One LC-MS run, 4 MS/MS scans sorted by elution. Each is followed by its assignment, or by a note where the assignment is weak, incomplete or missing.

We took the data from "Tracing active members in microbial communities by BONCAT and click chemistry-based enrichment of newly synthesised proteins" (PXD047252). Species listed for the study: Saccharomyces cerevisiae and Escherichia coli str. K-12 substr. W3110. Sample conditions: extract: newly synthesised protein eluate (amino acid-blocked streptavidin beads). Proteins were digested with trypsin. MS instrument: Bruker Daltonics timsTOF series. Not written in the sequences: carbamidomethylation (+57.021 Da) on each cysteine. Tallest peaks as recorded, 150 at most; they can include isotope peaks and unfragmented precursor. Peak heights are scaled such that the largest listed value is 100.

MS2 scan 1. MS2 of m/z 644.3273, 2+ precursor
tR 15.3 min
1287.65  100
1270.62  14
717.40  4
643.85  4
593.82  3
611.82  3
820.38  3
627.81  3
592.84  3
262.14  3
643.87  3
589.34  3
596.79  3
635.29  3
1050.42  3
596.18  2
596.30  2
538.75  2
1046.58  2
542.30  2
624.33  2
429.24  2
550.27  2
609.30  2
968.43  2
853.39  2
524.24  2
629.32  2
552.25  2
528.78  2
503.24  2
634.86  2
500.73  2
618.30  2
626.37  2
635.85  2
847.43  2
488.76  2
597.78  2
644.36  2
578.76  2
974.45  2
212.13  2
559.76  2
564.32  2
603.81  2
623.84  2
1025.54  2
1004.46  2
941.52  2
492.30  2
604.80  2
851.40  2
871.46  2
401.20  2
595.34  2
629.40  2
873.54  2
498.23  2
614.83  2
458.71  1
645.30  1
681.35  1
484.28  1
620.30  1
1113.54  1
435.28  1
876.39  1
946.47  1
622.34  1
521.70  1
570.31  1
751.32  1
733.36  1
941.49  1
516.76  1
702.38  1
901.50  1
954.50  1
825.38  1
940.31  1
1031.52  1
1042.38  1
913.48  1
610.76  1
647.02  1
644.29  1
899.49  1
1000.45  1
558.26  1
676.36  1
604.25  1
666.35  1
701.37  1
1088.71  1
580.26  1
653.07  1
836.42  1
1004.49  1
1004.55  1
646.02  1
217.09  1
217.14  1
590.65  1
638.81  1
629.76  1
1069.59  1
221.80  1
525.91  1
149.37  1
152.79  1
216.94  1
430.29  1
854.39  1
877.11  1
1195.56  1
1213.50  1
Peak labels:
ion	m/z
y6^2+	429.24
y3	435.28
b8^2+	500.73
y4	564.32
y5	701.37
b7	853.39
b7 iso1	854.39
y7-NH3	941.49
b8	1000.45
b9	1113.54
p	1287.65
Possible identities: {"SQNTRHEFLR": "60%"}

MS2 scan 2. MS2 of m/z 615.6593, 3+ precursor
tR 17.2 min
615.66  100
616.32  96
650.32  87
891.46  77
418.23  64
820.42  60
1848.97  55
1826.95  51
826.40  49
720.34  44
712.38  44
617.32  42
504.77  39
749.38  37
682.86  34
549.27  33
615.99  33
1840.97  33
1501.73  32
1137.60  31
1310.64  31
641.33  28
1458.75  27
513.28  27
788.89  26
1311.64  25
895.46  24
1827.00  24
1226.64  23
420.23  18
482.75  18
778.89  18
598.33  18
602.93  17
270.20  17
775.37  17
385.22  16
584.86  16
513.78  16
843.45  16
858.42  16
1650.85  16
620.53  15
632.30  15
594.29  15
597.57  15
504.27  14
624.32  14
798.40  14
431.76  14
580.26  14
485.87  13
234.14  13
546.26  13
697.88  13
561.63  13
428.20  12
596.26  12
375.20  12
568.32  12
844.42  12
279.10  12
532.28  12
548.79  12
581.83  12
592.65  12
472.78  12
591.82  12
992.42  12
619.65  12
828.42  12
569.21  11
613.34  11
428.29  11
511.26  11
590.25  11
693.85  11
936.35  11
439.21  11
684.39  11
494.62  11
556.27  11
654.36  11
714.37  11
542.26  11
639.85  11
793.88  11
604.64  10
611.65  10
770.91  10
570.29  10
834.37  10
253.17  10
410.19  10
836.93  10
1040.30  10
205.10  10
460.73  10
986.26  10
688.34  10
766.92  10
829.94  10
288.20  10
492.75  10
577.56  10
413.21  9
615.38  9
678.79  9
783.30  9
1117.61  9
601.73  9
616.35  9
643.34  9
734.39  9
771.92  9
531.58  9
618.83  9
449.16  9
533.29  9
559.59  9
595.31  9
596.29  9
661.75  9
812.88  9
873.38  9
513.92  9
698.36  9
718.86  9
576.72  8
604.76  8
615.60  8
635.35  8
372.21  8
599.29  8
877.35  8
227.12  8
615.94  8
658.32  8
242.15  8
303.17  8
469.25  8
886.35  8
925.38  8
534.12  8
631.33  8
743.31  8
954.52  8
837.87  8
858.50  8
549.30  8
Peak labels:
ion	m/z
y2	234.14
internal-AAV	242.15
b2-NH3	253.17
b2	270.20
y3-H2O	303.17
y7^2+	375.20
b3	385.22
y4	418.23
b9-NH3^2+	469.25
b10-H2O^2+	504.27
b10-NH3^2+	504.77
b10^2+	513.28
b11^2+	548.79
y5	549.27
b5	570.29
b12^2+	598.33
a6	613.34
p^3+	615.66
p^3+ iso1	615.99
b6-NH3	624.32
y6-H2O	632.30
b13-H2O^2+	639.85
b6	641.33
y6	650.32
y14-NH3^2+	693.85
b7	712.38
b14^2+	714.37
y7	749.38
y8	820.42
b8	826.40
y9	891.46
b9	954.52
Possible identities: {"IRN[Deamidated]GQAANKAAVTMPSSK": "98%"}

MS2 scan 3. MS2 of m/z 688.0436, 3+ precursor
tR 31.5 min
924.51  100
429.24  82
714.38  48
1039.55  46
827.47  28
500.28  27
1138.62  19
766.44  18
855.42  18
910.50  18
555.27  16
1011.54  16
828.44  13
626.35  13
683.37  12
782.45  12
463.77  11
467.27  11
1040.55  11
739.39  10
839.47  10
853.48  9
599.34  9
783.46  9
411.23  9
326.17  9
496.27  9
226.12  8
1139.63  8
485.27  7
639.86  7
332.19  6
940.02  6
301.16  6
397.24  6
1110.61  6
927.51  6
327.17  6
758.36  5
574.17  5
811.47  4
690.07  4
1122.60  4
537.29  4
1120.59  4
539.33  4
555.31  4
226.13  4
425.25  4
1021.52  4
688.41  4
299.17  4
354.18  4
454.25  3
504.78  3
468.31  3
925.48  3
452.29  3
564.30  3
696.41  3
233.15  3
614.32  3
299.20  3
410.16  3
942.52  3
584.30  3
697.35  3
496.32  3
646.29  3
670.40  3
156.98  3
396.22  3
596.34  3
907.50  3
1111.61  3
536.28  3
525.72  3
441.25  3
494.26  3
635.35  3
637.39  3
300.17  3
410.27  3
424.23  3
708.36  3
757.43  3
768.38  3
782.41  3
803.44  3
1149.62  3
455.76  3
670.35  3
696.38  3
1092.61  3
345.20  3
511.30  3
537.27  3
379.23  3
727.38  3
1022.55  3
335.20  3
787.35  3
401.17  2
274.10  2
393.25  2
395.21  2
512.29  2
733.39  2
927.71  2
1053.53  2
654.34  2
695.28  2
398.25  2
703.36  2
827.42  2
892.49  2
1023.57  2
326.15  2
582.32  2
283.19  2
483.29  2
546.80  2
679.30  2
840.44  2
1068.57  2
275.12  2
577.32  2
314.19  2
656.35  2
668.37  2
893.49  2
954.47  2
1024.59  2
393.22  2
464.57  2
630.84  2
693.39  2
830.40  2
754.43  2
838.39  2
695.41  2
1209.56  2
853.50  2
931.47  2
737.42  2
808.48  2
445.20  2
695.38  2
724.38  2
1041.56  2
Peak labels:
ion	m/z
internal-PQ	226.12
internal-SGE	274.10
internal-EVP	326.17
y3	332.19
y4-H2O	411.23
y4	429.24
y9-NH3^2+	454.25
b10^2+	455.76
b5	485.27
y5	500.28
y10^2+	512.29
internal-PLASGE	555.27
b6-H2O	564.30
b6	582.32
y6	599.34
b7	695.41
y7-H2O	696.38
y7-NH3	697.35
y7	714.38
b8	766.44
y8	827.47
b9	853.48
b10-H2O	892.49
b10-H2O iso1	893.49
y9-NH3	907.50
b10	910.50
y9	924.51
a11	1011.54
b11-H2O	1021.52
b11	1039.55
b11 iso1	1040.55
b11 iso2	1041.56
a12	1110.61
a12 iso1	1111.61
b12-H2O	1120.59
b12	1138.62
b12 iso1	1139.63
Possible identities: {"ALDGKPLASGEVPLDVAPQGK": "99%"}

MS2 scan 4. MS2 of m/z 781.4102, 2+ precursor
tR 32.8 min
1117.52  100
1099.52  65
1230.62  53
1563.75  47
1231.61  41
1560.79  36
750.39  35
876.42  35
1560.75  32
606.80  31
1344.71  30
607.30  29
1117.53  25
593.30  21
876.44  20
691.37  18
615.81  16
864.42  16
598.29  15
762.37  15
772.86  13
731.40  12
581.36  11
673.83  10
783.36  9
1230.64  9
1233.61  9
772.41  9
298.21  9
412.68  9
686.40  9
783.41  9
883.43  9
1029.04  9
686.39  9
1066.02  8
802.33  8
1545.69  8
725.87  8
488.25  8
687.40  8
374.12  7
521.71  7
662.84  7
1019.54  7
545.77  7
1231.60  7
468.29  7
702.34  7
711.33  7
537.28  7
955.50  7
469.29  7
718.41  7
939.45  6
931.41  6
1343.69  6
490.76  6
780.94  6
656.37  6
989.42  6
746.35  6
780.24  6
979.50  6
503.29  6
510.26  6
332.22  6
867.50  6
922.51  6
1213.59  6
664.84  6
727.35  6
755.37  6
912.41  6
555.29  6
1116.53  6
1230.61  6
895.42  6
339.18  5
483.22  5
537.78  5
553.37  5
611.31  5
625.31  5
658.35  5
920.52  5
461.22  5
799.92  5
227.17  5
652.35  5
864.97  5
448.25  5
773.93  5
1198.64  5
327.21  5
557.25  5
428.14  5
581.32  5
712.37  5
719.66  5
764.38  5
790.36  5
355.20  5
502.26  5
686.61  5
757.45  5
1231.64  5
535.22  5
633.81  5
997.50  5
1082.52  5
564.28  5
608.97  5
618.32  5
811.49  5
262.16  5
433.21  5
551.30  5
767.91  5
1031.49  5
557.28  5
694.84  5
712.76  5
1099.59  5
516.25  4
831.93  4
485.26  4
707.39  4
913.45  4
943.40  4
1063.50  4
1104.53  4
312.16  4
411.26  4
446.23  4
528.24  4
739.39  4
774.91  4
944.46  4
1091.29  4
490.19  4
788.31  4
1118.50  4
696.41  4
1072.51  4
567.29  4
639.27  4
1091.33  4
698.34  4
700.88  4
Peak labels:
ion	m/z
y3	332.22
b5	535.22
internal-PGSIIL	581.36
b12-H2O^2+	606.80
b12-H2O^2+ iso1	607.30
b12^2+	615.81
y7	686.40
y7 iso1	687.40
y14-NH3^2+	691.37
b7	762.37
p-H2O^2+	772.41
y8-NH3	783.41
b8	876.42
b11-H2O	1099.52
b11	1117.53
b12-NH3	1213.59
b12	1230.61
b12 iso1	1231.60
b13	1343.69
Possible identities: {"YAGQDKVNPGSIILS": "65%"}